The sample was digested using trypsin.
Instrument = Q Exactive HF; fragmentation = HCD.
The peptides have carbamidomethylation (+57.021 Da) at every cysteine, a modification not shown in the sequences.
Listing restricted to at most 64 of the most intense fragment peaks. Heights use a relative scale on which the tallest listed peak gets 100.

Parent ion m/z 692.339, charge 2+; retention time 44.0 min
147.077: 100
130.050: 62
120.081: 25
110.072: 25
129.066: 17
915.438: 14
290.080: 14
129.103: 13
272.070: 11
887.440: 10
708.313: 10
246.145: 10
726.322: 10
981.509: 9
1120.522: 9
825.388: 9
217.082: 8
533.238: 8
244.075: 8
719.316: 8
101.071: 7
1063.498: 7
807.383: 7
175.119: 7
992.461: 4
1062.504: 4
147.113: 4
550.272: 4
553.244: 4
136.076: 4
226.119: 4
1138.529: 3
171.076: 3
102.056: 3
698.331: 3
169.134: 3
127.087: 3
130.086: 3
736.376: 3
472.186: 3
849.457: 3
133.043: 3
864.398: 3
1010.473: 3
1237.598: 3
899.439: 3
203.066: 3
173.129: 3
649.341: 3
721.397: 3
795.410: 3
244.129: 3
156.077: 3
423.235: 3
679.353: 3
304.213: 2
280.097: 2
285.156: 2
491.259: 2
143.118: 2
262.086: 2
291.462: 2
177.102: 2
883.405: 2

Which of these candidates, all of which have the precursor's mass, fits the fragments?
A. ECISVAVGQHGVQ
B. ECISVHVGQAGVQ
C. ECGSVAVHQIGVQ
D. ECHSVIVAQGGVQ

The peptide is ECISVHVGQAGVQ (B). Matches (b and y ions) = 8 for A, 11 for B, 5 for C and 7 for D.

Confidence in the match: high, 99%
Interpreted peaks:
m/z 147.077: y1
m/z 246.145: y2
m/z 795.410: y8
m/z 981.509: y10
m/z 491.259: y10 2+
m/z 290.080: b2
m/z 726.322: b6
m/z 825.388: b7
m/z 1010.473: b9
m/z 1138.529: b11
m/z 1237.598: b12
m/z 129.066: y1-H2O
m/z 130.050: y1-NH3
m/z 285.156: y3-H2O
m/z 272.070: b2-H2O
m/z 472.186: b4-H2O
m/z 708.313: b6-H2O
m/z 807.383: b7-H2O
m/z 864.398: b8-H2O
m/z 992.461: b9-H2O
m/z 1063.498: b10-H2O
m/z 1120.522: b11-H2O
m/z 102.056: a1
m/z 262.086: a2
m/z 698.331: a6
m/z 423.235: int. SVHV
m/z 101.071: immonium Q
m/z 110.072: immonium H
m/z 133.043: immonium C(cam)